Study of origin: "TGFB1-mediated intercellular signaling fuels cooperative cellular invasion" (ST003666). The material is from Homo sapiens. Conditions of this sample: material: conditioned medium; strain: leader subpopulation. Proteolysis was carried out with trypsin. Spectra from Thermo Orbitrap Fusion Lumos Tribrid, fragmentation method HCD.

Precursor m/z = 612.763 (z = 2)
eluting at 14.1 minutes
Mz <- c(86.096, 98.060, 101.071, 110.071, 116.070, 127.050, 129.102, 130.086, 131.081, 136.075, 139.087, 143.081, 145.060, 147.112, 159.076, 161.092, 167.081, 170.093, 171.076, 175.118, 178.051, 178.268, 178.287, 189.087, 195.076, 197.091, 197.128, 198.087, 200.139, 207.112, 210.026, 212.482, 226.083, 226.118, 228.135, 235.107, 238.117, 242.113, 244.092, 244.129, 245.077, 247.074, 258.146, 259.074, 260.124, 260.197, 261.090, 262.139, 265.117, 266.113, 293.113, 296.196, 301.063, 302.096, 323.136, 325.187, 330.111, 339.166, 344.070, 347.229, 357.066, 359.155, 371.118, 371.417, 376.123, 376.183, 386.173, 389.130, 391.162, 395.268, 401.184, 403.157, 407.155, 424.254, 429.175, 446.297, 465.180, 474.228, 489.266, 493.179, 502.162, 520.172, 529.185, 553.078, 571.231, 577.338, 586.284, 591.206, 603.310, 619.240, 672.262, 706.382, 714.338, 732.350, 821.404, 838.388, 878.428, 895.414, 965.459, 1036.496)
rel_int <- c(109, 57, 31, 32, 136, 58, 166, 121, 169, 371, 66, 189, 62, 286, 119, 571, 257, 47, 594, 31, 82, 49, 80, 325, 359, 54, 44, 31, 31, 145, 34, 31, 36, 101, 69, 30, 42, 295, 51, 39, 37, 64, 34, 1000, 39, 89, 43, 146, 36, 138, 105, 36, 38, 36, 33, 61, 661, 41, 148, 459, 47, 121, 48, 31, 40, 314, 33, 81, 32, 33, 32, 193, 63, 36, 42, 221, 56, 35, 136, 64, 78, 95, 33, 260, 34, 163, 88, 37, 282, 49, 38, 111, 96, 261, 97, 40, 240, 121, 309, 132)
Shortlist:
1) (pyro)-QM(ox)AYENLNDK - 99%
PTMs: cyclisation to pyroglutamate on the N-terminus and oxidation on M2
Elemental formula: C51H77N13O20S
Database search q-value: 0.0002
Protein: Secretogranin-2 (SCG2, P13521)
Organism: Homo sapiens
Identified fragments:
86.096: Imm-L/I
101.071: Imm-Q
129.102: y1-H2O
130.086: y1-NH3
136.075: Imm-Y
147.112: y1
195.076: b2-CH4SO
244.129: y2-H2O
259.074: b2
262.139: y2
266.113: b3-CH4SO
330.111: b3
359.155: y3-NH3
376.183: y3
407.155: internal-YEN
429.175: b4-CH4SO
465.180: a4
489.266: y4
493.179: b4
586.284: y5-NH3
603.310: y5
672.262: b6-CH4SO
714.338: y6-H2O
732.350: y6
895.414: y7